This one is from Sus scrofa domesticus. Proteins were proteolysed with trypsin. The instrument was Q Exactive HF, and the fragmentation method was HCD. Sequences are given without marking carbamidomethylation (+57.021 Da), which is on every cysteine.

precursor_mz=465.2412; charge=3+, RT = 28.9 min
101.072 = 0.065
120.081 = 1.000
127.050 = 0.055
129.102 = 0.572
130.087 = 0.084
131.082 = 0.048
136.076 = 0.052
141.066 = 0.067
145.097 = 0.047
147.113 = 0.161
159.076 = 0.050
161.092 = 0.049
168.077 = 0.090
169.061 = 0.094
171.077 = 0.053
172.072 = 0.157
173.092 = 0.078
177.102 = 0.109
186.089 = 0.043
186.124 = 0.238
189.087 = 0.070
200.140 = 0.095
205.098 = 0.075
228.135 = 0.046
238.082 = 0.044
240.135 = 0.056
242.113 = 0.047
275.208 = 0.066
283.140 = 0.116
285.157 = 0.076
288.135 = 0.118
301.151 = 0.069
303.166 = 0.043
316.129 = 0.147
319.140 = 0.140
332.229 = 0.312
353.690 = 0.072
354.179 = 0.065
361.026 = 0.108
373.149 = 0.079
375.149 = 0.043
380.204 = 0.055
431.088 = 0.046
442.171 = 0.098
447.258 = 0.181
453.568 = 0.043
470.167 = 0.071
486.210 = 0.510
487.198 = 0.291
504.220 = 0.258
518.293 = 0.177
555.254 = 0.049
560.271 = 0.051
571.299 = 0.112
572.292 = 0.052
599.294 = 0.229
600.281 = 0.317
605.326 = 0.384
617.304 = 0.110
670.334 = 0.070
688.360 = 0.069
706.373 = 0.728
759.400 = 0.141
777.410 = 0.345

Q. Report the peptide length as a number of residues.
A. Length: 14 residues.

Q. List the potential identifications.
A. QGFGNIATSADGKK
Probability correct: 99%
Alternative assignments: none found

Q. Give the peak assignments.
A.
mz,ion
101.072,a1
120.081,imm(F)
129.102,y1-H2O
130.087,y1-NH3
131.082,internal SA-CO
141.066,internal SA-H2O
145.097,internal AT-CO
147.113,y1
159.076,internal SA
161.092,internal TS-CO
168.077,b2-H2O
169.061,b2-NH3
171.077,internal TS-H2O
172.072,internal GN
173.092,internal AT
177.102,internal GF-CO
186.089,b2
186.124,internal GK
189.087,internal TS
200.140,internal NI-CO
205.098,internal GF
228.135,internal NI
275.208,y2
285.157,internal GNI
301.151,internal DGK
303.166,y6++
316.129,b3-NH3
319.140,internal FGN
332.229,y3
353.690,y7++
373.149,b4-NH3
375.149,internal TSAD
380.204,y8-H2O++
447.258,y4
486.210,b5-H2O
487.198,b5-NH3
504.220,b5
518.293,y5
599.294,b6-H2O
600.281,b6-NH3
605.326,y6
617.304,b6
670.334,b7-H2O
688.360,y7-H2O
706.373,y7
759.400,y8-H2O
777.410,y8

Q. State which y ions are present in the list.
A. y1, y2, y3, y4, y5, y6, y7 and y8.

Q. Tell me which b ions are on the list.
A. b2, b5 and b6.

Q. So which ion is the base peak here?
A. At m/z 120.081 the ion is imm(F), which denotes the immonium ion of phenylalanine.